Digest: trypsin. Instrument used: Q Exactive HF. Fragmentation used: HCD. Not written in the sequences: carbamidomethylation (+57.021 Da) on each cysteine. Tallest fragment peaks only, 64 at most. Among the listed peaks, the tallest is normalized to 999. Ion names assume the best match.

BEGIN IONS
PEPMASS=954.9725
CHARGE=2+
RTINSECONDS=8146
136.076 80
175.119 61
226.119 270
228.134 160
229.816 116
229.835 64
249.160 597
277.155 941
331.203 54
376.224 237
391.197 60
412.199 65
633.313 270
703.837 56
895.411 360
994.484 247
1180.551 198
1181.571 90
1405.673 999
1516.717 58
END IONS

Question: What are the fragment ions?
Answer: y11 1405.673, b2 277.155, a2 249.160, y7 895.411, int QP 226.119, y5 633.313, y8 994.484, b3 376.224, y9 1180.551, int VQ 228.134, Imm-Y 136.076, int PQW 412.199, y1 175.119, int YVQ 391.197, y12-NH3 1516.717

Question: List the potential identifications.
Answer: LYVQPQWVFDCLNAR
Chance of being right: 0.99

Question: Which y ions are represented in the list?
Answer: y1, y5, y7, y8, y9 and y11.

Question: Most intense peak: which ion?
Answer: m/z 1405.673 is labelled y11, which refers to the last 11 residues (PQWVFDCLNAR), charge 1+.

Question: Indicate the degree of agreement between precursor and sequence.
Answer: The error is -2.5 ppm, given a calculated m/z of 954.9749.

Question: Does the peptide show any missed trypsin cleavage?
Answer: Zero.